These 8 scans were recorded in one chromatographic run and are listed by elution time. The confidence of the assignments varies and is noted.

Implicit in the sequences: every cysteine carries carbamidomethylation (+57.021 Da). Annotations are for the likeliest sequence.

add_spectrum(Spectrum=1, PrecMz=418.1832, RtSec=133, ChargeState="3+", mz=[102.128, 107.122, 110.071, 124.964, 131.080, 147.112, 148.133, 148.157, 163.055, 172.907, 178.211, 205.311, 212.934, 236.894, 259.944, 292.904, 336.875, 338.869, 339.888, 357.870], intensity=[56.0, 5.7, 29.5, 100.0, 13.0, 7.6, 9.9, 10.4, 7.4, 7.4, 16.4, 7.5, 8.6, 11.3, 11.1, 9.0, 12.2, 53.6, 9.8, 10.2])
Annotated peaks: none made
Peptide matches: unassigned

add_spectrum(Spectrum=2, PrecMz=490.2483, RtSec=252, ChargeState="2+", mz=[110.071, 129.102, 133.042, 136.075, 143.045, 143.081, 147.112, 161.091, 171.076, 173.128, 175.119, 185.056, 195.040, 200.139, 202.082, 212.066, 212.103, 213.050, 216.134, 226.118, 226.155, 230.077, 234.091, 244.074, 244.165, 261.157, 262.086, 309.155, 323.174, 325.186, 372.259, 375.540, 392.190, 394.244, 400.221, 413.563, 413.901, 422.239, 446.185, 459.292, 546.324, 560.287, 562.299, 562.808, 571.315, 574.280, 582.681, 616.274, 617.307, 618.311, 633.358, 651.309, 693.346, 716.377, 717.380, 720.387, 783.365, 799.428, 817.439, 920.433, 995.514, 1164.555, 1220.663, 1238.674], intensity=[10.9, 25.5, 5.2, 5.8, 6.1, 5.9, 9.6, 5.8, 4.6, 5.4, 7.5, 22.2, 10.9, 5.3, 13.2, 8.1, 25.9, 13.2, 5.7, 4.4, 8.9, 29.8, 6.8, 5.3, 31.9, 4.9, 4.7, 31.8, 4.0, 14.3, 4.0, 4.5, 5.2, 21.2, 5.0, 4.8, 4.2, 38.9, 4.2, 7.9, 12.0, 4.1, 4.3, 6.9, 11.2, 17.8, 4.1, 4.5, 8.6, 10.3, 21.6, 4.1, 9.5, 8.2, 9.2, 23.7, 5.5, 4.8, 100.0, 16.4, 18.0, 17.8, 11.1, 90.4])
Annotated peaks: none made
Peptide matches: no reliable match
Seems to contain ions of: DNPPNIPSSSSKPK (3+, m/z 489.92): 147.112 [y_1] | 230.077 [b_2] | 244.165 [y_2] | 372.259 [y_3] | 459.292 [y_4] | 546.324 [y_5] | 633.358 [y_6] | 651.309 [b_6] | 720.387 [y_7] | 817.439 [y_8] | 1238.674 [y_12]

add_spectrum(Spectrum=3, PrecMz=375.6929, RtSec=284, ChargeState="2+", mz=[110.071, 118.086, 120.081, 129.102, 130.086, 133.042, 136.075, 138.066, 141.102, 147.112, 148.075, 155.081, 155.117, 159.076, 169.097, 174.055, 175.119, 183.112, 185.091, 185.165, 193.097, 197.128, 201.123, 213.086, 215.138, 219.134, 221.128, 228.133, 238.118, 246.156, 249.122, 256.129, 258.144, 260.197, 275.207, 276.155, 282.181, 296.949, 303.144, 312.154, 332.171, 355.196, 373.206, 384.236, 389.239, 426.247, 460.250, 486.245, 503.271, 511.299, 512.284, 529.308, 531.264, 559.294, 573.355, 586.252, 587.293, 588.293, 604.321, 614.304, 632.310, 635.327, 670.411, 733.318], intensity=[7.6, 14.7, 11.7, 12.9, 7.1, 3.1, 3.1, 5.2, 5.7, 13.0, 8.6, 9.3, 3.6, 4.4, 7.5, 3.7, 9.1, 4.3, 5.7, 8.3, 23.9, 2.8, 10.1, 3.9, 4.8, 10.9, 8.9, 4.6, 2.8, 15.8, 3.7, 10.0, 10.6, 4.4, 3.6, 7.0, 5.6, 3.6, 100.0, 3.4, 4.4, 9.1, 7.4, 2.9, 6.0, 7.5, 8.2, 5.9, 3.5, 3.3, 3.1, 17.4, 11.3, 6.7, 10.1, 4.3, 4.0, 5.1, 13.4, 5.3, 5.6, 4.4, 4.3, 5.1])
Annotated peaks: none made
Peptide matches: no reliable match

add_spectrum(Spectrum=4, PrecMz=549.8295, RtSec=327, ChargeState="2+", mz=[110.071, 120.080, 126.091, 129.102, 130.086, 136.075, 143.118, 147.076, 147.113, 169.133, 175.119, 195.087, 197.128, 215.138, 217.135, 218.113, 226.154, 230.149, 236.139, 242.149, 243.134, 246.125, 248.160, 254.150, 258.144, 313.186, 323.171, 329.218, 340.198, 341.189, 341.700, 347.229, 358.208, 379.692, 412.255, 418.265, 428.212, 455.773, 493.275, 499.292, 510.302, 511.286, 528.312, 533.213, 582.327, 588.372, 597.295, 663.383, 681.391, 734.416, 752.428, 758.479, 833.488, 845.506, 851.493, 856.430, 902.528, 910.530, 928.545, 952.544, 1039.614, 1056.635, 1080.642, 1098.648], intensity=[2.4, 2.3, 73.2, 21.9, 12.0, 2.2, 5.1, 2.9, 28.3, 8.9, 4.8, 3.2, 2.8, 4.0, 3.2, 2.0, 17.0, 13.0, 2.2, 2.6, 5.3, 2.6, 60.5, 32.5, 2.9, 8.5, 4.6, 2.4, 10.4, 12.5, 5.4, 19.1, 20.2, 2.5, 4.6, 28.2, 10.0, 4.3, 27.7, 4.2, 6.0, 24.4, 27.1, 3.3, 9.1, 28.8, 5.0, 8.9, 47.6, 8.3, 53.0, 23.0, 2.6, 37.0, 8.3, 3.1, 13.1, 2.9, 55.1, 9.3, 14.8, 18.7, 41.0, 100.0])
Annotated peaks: none made
Peptide matches: no reliable match

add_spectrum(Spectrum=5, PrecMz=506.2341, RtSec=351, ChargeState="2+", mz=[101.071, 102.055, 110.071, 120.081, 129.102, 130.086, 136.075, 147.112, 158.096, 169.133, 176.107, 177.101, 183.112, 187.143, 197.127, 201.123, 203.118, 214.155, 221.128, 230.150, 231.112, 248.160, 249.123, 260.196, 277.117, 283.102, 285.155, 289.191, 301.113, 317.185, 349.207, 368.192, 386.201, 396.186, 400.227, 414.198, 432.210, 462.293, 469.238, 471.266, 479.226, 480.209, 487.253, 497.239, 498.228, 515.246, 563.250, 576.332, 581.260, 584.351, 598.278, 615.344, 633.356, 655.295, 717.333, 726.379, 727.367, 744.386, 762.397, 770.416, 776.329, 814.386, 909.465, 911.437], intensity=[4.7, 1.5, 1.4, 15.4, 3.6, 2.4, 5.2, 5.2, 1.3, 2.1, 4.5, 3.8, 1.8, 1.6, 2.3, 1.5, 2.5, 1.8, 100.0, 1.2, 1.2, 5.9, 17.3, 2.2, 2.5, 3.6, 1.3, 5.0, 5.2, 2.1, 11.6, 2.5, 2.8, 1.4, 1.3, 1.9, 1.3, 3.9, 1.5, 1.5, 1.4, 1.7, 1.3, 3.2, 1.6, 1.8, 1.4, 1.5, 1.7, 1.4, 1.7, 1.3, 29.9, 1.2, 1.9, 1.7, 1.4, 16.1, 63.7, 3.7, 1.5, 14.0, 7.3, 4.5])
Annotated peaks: none made
Peptide matches: unknown

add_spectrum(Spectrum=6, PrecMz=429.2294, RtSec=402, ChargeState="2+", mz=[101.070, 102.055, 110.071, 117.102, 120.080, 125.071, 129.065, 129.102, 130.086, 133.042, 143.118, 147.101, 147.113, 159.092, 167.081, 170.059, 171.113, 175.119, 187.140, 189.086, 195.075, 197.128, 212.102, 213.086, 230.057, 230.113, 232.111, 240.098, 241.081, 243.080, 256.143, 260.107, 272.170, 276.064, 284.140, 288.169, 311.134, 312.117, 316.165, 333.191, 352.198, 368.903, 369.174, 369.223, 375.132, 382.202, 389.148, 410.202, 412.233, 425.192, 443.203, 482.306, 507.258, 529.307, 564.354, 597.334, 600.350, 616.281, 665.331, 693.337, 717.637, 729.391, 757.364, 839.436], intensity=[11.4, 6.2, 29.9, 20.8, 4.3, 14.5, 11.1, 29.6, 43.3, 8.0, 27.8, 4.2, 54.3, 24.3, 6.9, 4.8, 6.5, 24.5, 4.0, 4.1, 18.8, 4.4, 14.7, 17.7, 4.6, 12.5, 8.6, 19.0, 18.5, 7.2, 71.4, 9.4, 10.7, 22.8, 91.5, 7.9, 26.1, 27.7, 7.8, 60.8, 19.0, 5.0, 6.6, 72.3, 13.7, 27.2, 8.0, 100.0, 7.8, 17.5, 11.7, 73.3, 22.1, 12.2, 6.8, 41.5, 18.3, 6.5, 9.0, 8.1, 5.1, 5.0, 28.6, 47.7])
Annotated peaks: 147.113 [y_1 +K] | 333.191 [y_2 +W] | 529.307 [y_4 +VP] | 600.350 [y_5 +A] | 729.391 [y_6 +E] | 129.102 [y_1-H2O] | 130.086 [y_1-NH3] | 316.165 [y_2-NH3] | 412.233 [y_3-H2O] | 240.098 [b_2-H2O] | 241.081 [b_2-NH3] | 311.134 [b_3-H2O] | 312.117 [b_3-NH3] | 410.202 [b_4-H2O] | 507.258 [b_5-H2O] | 693.337 [b_6-H2O] | 101.070 [a_1] | 230.113 [a_2] | 102.055 [imm. E] | 159.092 [imm. W]
Peptide matches:
#1 QEAVPWK | 90%

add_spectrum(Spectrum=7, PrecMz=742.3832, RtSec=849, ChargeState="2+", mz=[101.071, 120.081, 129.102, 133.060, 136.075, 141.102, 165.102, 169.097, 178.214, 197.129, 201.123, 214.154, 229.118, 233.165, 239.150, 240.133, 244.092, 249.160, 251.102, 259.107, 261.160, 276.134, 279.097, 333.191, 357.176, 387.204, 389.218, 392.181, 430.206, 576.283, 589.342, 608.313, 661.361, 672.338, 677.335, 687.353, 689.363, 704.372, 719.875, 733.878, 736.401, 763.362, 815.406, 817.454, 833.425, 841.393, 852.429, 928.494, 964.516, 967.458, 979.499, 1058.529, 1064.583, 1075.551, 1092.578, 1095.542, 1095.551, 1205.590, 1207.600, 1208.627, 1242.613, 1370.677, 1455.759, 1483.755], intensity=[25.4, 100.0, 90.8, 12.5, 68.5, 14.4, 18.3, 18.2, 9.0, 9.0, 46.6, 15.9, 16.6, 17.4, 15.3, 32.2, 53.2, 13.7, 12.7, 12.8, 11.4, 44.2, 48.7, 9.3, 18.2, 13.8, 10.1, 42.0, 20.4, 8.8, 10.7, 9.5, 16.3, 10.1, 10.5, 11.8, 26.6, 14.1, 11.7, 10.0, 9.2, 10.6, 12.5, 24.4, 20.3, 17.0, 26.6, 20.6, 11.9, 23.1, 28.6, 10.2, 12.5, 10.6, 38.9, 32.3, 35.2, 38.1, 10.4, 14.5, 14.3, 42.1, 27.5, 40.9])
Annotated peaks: 979.499 [y_7] | 1092.578 [y_8 +I] | 1207.600 [y_9 +D] | 1370.677 [y_10 +Y] | 392.181 [b_3 +LYD] | 661.361 [b_5 +IR] | 1058.529 [b_8 +M[+15.9949]IH] | 1075.551 [y_8-NH3] | 677.335 [y_10-NH3++] | 249.160 [a_2] | 733.878 [p-NH3++] | 1483.755 [p] | 136.075 [imm. Y]
Peptide matches:
#1 LYDIRM[+15.9949]IHNHR | 65%
#2 another sequence or form | 35%

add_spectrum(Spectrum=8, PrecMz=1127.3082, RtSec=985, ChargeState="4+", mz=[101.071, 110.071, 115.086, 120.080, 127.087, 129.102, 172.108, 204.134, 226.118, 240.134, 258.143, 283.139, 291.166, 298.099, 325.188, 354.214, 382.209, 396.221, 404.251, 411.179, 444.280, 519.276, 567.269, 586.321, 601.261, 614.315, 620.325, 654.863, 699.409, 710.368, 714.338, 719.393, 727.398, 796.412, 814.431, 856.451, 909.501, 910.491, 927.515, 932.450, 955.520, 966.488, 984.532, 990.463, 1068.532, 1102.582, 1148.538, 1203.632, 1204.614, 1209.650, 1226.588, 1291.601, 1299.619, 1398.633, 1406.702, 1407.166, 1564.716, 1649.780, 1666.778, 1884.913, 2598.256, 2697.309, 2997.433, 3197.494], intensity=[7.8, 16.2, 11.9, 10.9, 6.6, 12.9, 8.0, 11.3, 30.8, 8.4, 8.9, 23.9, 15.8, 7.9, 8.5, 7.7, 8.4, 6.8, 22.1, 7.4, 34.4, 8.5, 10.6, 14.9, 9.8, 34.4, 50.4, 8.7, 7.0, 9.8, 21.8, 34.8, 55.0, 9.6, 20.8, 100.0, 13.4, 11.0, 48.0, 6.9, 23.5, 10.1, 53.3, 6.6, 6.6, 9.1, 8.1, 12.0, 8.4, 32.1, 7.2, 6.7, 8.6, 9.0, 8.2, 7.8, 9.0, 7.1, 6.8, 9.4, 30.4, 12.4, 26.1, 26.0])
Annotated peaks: none made
Peptide matches: unknown

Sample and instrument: Protein digestion was performed with trypsin. Recorded on Orbitrap Fusion Lumos.